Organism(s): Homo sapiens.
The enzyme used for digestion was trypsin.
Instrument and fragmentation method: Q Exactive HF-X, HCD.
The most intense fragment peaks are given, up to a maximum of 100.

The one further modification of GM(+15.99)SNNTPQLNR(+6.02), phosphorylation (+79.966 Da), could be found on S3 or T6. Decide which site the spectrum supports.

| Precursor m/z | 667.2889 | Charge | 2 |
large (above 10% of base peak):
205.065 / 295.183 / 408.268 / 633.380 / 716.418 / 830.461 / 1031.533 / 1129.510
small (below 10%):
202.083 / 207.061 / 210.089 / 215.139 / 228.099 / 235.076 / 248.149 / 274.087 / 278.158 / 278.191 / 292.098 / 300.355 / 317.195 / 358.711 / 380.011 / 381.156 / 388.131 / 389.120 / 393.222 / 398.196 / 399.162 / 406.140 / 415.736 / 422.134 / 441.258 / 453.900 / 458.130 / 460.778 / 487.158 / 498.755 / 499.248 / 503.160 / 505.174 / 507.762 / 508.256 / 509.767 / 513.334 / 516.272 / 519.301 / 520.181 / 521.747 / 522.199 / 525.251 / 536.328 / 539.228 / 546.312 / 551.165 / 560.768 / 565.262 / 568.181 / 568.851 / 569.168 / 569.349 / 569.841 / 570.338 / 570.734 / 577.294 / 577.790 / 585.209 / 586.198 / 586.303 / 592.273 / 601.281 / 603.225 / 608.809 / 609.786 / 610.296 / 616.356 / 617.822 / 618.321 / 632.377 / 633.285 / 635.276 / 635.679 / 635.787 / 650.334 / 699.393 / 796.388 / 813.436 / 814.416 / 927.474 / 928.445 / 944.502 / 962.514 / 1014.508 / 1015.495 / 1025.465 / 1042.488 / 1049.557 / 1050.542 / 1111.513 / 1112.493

The site is T6, and the peptide is written GM(+15.99)SNNT(+79.97)PQLNR(+6.02). What is seen for y8++ at 521.747, y7 at 928.445 and y8 at 1042.488 fits T6 and does not fit S3.

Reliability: 0.99
Fragment ions:
202.083	int SN
205.065	b2
228.099	b3-CH4SO
235.076	int M(+15.99)S
274.087	b3-H2O
278.158	y2-NH3
292.098	b3
295.183	y2
317.195	y5++
358.711	y6-H3PO4++
388.131	b4-H2O
389.120	b4-NH3
406.140	b4
408.268	y3
415.736	y7-H3PO4++
503.160	b5-NH3
516.272	y9-H3PO4++
519.301	y4-NH3
520.181	b5
521.747	y8++
536.328	y4
565.262	y9++
603.225	b6-H3PO4
616.356	y5-NH3
633.380	y5
716.418	y6-H3PO4
796.388	y6-H2O
830.461	y7-H3PO4
928.445	y7
944.502	y8-H3PO4
1025.465	y8-NH3
1031.533	y9-H3PO4
1042.488	y8
1111.513	y9-H2O
1112.493	y9-NH3
1129.510	y9